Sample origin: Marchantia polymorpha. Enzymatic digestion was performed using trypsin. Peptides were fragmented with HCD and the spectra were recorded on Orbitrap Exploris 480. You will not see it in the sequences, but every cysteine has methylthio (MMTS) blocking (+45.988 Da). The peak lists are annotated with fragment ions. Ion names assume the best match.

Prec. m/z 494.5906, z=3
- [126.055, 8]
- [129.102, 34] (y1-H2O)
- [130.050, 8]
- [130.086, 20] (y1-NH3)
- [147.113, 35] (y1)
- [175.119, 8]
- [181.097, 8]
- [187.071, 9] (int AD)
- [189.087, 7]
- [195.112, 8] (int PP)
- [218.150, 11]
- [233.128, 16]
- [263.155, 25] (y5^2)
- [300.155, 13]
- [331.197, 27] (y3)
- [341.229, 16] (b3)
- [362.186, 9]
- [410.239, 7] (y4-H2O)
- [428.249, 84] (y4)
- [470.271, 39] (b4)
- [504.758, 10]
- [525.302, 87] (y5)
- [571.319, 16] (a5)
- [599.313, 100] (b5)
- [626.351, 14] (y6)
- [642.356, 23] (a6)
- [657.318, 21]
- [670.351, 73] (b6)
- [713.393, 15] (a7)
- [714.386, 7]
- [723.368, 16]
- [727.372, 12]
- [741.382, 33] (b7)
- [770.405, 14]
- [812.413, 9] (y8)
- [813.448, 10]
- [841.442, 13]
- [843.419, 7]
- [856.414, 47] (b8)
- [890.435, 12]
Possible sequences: {"RALEEAADTPPPSK": "near certain"}
Formula: C63H104N18O23 | Intensity explained: 77% | Neutral mass: 1480.750 Da | Residues whose order the peaks leave open: R1-L3, P12-S13